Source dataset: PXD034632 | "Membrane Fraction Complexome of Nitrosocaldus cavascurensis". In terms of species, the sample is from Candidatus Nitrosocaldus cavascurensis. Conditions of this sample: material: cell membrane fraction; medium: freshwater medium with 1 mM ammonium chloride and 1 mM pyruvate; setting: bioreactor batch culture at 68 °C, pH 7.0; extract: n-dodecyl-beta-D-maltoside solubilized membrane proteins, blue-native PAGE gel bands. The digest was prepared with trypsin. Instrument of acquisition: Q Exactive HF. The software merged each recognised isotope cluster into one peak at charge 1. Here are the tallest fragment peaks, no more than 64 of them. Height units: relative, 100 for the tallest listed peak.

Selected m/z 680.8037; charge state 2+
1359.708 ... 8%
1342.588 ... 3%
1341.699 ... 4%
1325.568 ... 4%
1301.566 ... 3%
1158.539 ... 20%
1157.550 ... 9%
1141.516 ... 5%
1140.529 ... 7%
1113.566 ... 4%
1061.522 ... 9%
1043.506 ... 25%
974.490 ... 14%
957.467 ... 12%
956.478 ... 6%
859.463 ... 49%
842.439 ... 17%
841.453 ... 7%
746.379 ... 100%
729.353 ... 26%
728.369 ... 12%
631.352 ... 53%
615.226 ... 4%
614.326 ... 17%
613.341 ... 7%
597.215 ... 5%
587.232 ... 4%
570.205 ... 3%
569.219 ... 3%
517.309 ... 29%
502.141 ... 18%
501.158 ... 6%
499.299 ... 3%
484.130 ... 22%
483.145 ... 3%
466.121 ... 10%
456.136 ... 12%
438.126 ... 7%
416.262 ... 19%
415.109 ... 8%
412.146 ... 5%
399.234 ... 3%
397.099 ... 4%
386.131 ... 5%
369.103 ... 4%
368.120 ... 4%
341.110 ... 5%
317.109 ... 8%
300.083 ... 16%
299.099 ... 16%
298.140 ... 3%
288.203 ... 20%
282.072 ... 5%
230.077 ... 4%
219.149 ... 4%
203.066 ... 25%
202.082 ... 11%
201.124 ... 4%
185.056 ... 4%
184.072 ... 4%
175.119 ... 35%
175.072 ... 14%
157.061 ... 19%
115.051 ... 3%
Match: SDN(-nh3)SDLDNTQIR 75%
Precursor neutral mass: 1359.593 Da
Identified fragments:
1359.708 ... 8% [none]
1342.588 ... 3% [none]
1341.699 ... 4% [none]
1325.568 ... 4% [none]
1301.566 ... 3% [none]
1158.539 ... 20% [y10]
1157.550 ... 9% [none]
1141.516 ... 5% [y10-NH3]
1140.529 ... 7% [y10-H2O]
1113.566 ... 4% [none]
1061.522 ... 9% [y9]
1043.506 ... 25% [y9-H2O]
974.490 ... 14% [y8]
957.467 ... 12% [y8-NH3]
956.478 ... 6% [y8-H2O]
859.463 ... 49% [y7]
842.439 ... 17% [y7-NH3]
841.453 ... 7% [y7-H2O]
746.379 ... 100% [y6]
729.353 ... 26% [y6-NH3]
728.369 ... 12% [y6-H2O]
631.352 ... 53% [y5]
615.226 ... 4% [b6]
614.326 ... 17% [y5-NH3]
613.341 ... 7% [y5-H2O]
597.215 ... 5% [b6-H2O]
587.232 ... 4% [a6]
570.205 ... 3% [none]
569.219 ... 3% [none]
517.309 ... 29% [y4]
502.141 ... 18% [b5]
501.158 ... 6% [none]
499.299 ... 3% [y4-H2O]
484.130 ... 22% [b5-H2O]
483.145 ... 3% [none]
466.121 ... 10% [none]
456.136 ... 12% [none]
438.126 ... 7% [none]
416.262 ... 19% [y3]
415.109 ... 8% [internal-DN(-nh3)SD]
412.146 ... 5% [none]
399.234 ... 3% [y3-NH3]
397.099 ... 4% [none]
386.131 ... 5% [none]
369.103 ... 4% [b4-H2O]
368.120 ... 4% [none]
341.110 ... 5% [none]
317.109 ... 8% [none]
300.083 ... 16% [b3]
299.099 ... 16% [none]
298.140 ... 3% [none]
288.203 ... 20% [y2]
282.072 ... 5% [b3-H2O]
230.077 ... 4% [internal-DN]
219.149 ... 4% [none]
203.066 ... 25% [b2]
202.082 ... 11% [internal-DN-CO]
201.124 ... 4% [none]
185.056 ... 4% [b2-H2O]
184.072 ... 4% [none]
175.119 ... 35% [y1]
175.072 ... 14% [a2]
157.061 ... 19% [none]
115.051 ... 3% [none]